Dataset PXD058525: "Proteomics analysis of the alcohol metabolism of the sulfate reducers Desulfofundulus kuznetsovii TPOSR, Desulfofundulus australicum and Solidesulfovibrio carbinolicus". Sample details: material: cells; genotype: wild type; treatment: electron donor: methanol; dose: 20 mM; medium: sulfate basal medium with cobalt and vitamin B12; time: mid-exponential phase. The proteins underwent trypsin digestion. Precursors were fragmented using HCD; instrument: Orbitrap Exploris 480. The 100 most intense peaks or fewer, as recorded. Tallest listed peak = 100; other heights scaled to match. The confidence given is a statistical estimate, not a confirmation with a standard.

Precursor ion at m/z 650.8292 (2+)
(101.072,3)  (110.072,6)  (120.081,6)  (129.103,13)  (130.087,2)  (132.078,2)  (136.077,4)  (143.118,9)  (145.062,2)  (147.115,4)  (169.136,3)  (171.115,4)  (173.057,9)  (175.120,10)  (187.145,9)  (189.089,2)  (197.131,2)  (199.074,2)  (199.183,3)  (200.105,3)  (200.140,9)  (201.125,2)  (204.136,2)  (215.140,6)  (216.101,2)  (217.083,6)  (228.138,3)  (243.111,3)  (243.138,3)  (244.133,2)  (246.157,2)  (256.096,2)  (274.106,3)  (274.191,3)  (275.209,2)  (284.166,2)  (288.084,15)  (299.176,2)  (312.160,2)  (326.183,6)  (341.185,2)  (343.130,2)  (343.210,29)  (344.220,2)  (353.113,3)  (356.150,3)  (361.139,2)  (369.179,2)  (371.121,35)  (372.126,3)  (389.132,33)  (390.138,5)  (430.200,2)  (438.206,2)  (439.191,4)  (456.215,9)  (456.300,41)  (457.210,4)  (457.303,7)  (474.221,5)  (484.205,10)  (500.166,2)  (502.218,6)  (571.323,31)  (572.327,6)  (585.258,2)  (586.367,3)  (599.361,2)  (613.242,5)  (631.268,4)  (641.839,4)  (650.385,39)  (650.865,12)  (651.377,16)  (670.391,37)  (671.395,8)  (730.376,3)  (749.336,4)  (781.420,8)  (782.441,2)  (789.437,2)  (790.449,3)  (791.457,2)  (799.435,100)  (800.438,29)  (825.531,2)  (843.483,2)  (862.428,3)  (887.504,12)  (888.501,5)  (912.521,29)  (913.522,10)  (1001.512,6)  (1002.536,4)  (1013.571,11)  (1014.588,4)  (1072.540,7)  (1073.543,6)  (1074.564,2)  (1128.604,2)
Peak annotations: 175.120 -> y1 +R; 246.157 -> y2 +A; 343.210 -> y3 +P; 456.300 -> y4 +I; 571.323 -> y5 +D; 670.391 -> y6 +V; 799.435 -> y7 +E; 912.521 -> y8 +I; 1013.571 -> y9 +T; 1128.604 -> y10 +D; 173.057 -> b2 +DG; 288.084 -> b3 +D; 389.132 -> b4 +T; 502.218 -> b5 +I; 326.183 -> y3-NH3; 781.420 -> y7-H2O; 371.121 -> b4-H2O; 484.205 -> b5-H2O; 145.062 -> a2; 361.139 -> a4; 474.221 -> a5; 187.145 -> TI-CO internal; 189.089 -> DT-CO internal; 197.131 -> TI-H2O internal; 199.074 -> DT-H2O internal; 215.140 -> TI internal; 217.083 -> DT internal; 256.096 -> GDT-H2O internal; 274.106 -> GDT internal; 372.126 -> b4-H2O+i; 390.138 -> b4+i; 457.303 -> y4+i; 572.327 -> y5+i; 671.395 -> y6+i; 800.438 -> y7+i; 913.522 -> y8+i
Peptide: DGDTIEVDIPAR
ID confidence: very high
Molecular formula: C54H89N15O22
Monoisotopic mass: 1299.6307 Da
Bonds covered: 10 of 11
Protein match: Dihydroxy-acid dehydratase (ilvD, A0A4P6HF65)
Protein positions: 495-506
Measured neutral mass: 1299.644 Da